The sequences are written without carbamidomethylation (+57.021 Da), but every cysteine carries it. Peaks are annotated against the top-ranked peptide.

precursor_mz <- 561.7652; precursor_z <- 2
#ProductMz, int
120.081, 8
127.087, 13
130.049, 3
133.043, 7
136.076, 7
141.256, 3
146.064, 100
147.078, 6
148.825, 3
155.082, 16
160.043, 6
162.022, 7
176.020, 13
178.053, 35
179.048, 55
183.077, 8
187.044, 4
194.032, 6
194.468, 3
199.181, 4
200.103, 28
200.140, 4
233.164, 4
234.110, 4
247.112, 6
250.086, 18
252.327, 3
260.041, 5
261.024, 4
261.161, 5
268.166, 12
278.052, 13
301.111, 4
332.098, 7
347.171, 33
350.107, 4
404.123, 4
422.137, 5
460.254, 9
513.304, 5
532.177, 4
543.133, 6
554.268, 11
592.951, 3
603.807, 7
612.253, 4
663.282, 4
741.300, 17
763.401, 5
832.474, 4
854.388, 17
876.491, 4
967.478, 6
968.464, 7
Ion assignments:
  179.05 y1+
  250.09 y2+
  422.14 y4+
  663.28 y6+
  200.10 b2+
  347.17 b3+
  460.25 b4+
  404.12 y4-H2O+
  532.18 y5-H2O+
  183.08 b2-NH3+
  120.08 immonium F
  133.04 immonium C(cam)
What it could be: {"AQFILQGDAC": 0.99}
Precursor error: -1.5 ppm | Intensity explained: 31% | Bond coverage: 6 of 9 | Source protein: Complement C3 (C3, Q2UVX4) | Species: Bos taurus | Precursor neutral mass: 1121.516 Da | Specificity: one end was not made by the enzyme | Order taken from the database: A1-Q2, L5-Q6, G7-D8

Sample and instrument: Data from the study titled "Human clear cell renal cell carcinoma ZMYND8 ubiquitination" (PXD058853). The biological material was derived from Homo sapiens. Sample details: strain: HEK293T; material: cell lysate immunoprecipitate; genotype: overexpression of tagged ZMYND8, ubiquitin and SPOP. Enzymatic digestion was performed using trypsin. Instrument of acquisition: LTQ Orbitrap Elite. Processing: isotope clusters collapsed and converted to charge 1; other peaks left as measured.